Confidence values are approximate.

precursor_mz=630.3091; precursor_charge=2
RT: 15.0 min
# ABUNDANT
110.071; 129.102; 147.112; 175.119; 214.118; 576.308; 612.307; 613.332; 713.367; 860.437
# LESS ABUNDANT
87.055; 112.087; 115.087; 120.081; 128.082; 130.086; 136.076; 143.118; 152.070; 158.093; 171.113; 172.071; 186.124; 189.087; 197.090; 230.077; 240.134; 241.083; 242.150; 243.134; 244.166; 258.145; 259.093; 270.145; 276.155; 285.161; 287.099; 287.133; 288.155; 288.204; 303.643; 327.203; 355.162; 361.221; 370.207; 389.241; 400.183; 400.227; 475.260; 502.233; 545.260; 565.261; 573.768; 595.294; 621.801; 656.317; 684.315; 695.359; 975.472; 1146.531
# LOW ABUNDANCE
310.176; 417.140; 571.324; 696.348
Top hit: LGNDFHTNK(+58.01)R
ID confidence: 0.75
Competing matches: none
Neutral mass: 1258.604 Da
Fragment ions: 175.119 y1 | 576.308 y4 | 713.367 y5 | 860.437 y6 | 110.071 imm H | 475.260 y3 | 573.768 y9^2 | 171.113 b2 | 400.183 b4 | 87.055 imm N | 287.099 int(GND) | 120.081 imm F | 361.221 y2 | 975.472 y7 | 684.315 b6 | 695.359 y5-H2O | 230.077 int(ND) | 656.317 a6 | 621.801 precursor-NH3^2 | 545.260 y8^2 | 172.071 int(GN) | 158.093 y1-NH3 | 112.087 imm R-NH3 | 143.118 a2 | 565.261 y9-NH3^2 | 1146.531 y9 | 285.161 b3 | 696.348 y5-NH3

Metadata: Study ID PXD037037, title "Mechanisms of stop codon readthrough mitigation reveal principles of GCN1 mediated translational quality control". The study's record names Caenorhabditis elegans and Homo sapiens. The protein sample was treated with trypsin for digestion. Data were collected with HCD fragmentation on Q Exactive HF.